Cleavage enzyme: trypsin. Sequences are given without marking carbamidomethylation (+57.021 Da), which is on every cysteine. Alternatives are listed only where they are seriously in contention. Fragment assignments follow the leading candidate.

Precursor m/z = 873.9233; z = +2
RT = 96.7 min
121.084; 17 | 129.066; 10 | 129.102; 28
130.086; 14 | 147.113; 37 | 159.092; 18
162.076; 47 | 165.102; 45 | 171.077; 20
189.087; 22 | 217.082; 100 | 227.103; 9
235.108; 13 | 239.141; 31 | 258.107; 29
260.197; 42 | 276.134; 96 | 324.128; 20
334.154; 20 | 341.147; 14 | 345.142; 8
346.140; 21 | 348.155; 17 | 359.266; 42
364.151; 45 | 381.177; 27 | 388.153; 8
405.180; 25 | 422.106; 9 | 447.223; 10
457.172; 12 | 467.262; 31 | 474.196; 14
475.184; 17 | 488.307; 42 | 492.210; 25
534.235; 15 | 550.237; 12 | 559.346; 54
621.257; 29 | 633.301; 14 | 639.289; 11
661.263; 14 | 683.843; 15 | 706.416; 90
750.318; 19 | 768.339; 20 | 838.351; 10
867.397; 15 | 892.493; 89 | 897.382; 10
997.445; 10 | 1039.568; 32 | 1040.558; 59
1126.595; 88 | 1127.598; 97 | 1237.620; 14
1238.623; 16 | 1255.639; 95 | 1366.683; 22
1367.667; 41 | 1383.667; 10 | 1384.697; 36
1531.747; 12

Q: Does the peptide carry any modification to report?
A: No.

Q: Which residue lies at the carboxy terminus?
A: It is lysine (K).

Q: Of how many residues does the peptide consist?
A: It contains 14 residues.

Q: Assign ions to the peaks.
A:
mz,ion
129.10,y1-H2O
130.09,y1-NH3
147.11,y1
159.09,immonium W
189.09,a2
217.08,b2
235.11,int. SF
258.11,int. QE
260.20,y2
276.13,int. FQ
334.15,int. FW
345.14,int. QES
346.14,b3-H2O
348.16,int. FAE
359.27,y3
364.15,b3
405.18,int. FQE
447.22,int. FAEV
474.20,b4-H2O
475.18,b4-NH3
488.31,y4
492.21,b4
534.24,int. WFAE
559.35,y5
621.26,b5
683.84,y11-NH3²⁺
706.42,y6
892.49,y7
1039.57,y8
1126.60,y9
1127.60,y9 13C
1237.62,y10-H2O
1238.62,y10-NH3
1255.64,y10

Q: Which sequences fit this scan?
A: TDFQESFWFAEVLK [very strong]